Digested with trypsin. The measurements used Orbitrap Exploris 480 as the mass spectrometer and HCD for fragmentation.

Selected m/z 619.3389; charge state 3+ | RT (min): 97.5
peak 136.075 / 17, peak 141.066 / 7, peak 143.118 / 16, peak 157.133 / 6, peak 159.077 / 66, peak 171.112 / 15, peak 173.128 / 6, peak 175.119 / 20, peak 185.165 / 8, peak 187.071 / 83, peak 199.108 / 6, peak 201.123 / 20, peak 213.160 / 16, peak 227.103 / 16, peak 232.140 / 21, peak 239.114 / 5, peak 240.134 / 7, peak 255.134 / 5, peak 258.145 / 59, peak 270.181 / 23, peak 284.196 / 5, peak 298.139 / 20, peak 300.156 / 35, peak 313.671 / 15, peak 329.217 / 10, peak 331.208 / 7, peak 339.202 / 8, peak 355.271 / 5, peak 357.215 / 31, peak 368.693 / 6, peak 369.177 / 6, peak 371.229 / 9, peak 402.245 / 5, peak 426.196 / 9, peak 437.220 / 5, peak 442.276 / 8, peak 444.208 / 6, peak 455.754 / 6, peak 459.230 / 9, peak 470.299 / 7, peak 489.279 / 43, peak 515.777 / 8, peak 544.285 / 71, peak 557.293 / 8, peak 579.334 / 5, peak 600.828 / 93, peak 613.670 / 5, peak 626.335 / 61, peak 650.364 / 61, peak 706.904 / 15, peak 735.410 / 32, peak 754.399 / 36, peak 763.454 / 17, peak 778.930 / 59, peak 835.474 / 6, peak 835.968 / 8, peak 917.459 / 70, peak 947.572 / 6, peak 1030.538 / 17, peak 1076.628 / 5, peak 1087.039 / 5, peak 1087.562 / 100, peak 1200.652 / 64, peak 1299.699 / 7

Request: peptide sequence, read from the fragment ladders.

The precursor ion at m/z 619.3389 carries charge 3+, so its neutral mass is 1854.995 Da.

y series from the C-terminal end, starting value H2O + H+ (19.018):
y1 175.119: +156.101 = R
y2 232.140: +57.021 = G
y3 331.208: +99.068 = V
y4 402.245: +71.037 = A
y5 489.279: +87.034 = S
y6 626.335: +137.056 = H
y7 754.399: +128.064 = Q
y8 917.459: +163.060 = Y
y9 1030.538: +113.079 = L/I
y10 1087.562: +57.024 = G
y11 1200.652: +113.090 = L/I
Interval from the last y ion to the full peptide (MH+): 655.35 = an unresolved gap

b-ion series, N-terminus onward, starting at 1.007 (a proton):
b(n) 187.071: +186.064 = maybe W, or A + D, or E + G; order not shown
b(n) 300.156: +113.085 = L/I
b(n) 444.208: +144.052 = maybe G + S; order not shown
b(n) 557.293: +113.085 = L/I

Given the precursor mass, the b ion at 557.293 and the y ion at 1200.652 break bonds that are 99.06 apart: V

Partial sequence: <186.064>L<144.052>LVLGLYQHSAVGR. Read L as L or I.

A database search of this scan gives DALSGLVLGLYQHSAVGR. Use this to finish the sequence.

186.064 = DA (calculated 186.064)
144.052 = SG (calculated 144.053)
The peptide's calculated mass is 1854.995 Da.

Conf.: 0.99
Assignments: y(10) = 1087.562, y(11)^2 = 600.828, b(2) = 187.071, y(10)^2 = 544.285, y(8) = 917.459, a(2) = 159.077, y(11) = 1200.652, y(6) = 626.335, y(12)^2 = 650.364, y(15)^2 = 778.930, int LSG = 258.145, y(5) = 489.279, y(7) = 754.399, b(3) = 300.156, y(14)^2 = 735.410, int SGLV = 357.215, int GLV = 270.181, y(2) = 232.140, int LS = 201.123, y(1) = 175.119, immonium Y = 136.075, y(9) = 1030.538, int GL-CO = 143.118, int LV = 213.160, y(13)^2 = 706.904, int GL = 171.112, y(6)^2 = 313.671, b(5)-H2O = 426.196, int LSGL = 371.229, y(8)^2 = 459.230, y(9)^2 = 515.777, int LV-CO = 185.165, b(6) = 557.293, int LSG-H2O = 240.134, y(3) = 331.208, y(7)-H2O^2 = 368.693, y(16)^2 = 835.474, int LS-CO = 173.128, b(4)-H2O = 369.177, b(5) = 444.208, y(4) = 402.245, int LGL = 284.196, parent-NH3^3 = 613.670